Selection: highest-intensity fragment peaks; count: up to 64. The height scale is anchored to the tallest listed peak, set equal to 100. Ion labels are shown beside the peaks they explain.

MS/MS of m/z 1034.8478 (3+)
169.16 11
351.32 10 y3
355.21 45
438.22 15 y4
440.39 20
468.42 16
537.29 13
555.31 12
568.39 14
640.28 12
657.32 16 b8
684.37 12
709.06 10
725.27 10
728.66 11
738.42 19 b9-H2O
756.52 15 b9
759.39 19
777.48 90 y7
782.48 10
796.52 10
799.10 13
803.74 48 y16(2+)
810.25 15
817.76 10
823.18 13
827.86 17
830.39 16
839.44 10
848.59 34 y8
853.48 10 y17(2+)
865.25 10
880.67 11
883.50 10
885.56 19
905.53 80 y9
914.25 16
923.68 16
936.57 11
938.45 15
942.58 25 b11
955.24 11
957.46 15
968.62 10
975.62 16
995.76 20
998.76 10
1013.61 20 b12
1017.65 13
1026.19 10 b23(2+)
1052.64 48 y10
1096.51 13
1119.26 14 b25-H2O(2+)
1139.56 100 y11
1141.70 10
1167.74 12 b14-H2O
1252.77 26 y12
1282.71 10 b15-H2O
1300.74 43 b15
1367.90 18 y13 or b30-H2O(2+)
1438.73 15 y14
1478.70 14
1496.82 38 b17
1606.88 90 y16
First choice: AAAGTLGDVADATADPVPAADISFGAPLESFGK
Match confidence: confident
Mods: none
Calculated mass: 3101.5193 Da
Mass error: +0.7 ppm
Cleavages seen: 16 of 32
Precursor neutral mass: 3101.522 Da
Stretches of unproven order: A1-D8, A10-D11, T13-D15, P18-A19, A20-D21, P27-E29, F31-K33

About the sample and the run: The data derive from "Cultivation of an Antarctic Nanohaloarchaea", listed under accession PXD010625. Sample conditions: run type: fraction series; organism: Candidatus Nanohaloarchaeum antarcticus with Halorubrum lacusprofundi (enrichment co-culture); material: cells (whole cell protein extract); extract: SDS-PAGE gel slice, in-gel trypsin digest; fraction: gel slice 52-95 kDa. Proteins were cut into peptides with trypsin. Instrument used: Orbitrap Fusion Lumos. Fragments were measured at unit resolution, so match them within 0.5 m/z.